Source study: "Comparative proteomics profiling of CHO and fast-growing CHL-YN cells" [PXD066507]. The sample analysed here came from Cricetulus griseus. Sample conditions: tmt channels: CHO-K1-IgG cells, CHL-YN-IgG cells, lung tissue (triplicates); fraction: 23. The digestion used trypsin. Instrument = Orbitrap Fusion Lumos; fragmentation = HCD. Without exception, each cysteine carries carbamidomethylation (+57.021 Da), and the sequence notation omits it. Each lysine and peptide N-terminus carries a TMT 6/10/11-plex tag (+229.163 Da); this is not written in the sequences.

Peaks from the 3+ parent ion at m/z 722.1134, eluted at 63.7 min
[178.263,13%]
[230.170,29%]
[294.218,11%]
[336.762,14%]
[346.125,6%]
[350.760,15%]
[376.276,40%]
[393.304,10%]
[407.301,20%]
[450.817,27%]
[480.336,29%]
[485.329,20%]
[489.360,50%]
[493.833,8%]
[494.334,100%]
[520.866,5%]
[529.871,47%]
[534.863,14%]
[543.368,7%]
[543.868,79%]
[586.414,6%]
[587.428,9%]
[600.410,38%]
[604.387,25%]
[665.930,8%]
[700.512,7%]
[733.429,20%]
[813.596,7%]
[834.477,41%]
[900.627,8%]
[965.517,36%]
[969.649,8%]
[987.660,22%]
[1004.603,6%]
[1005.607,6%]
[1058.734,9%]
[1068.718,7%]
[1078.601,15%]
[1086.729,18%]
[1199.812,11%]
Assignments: 376.276 [y1 +K], 489.360 [y2 +I], 604.387 [y3 +D], 733.429 [y4 +E], 834.477 [y5 +T], 965.517 [y6 +M], 1078.601 [y7 +I], 587.428 [b1 +K], 294.218 [b1++], 700.512 [b2 +I], 350.760 [b2++], 813.596 [b3 +I], 407.301 [b3++], 900.627 [b4 +S], 450.817 [b4++], 987.660 [b5 +S], 494.334 [b5++], 1086.729 [b6 +V], 543.868 [b6++], 1199.812 [b7 +I], 600.410 [b7++], 665.930 [b8++ +M], 969.649 [b5-H2O], 485.329 [b5-H2O++], 1068.718 [b6-H2O], 534.863 [b6-H2O++], 1058.734 [a6], 346.125 [int TED], 230.170 [tag ion]
Ranking:
  KIISSVIMTEDIK: 0.99
Mods: only the fixed ones | Elemental formula: C89[13C]12H177N18[15N]3O27S | Monoisotopic mass: 2163.3157 Da | Precursor error: +1.2 ppm | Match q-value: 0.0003 | Precursor neutral mass: 2163.318 Da | Order not fixed by the main ion series: none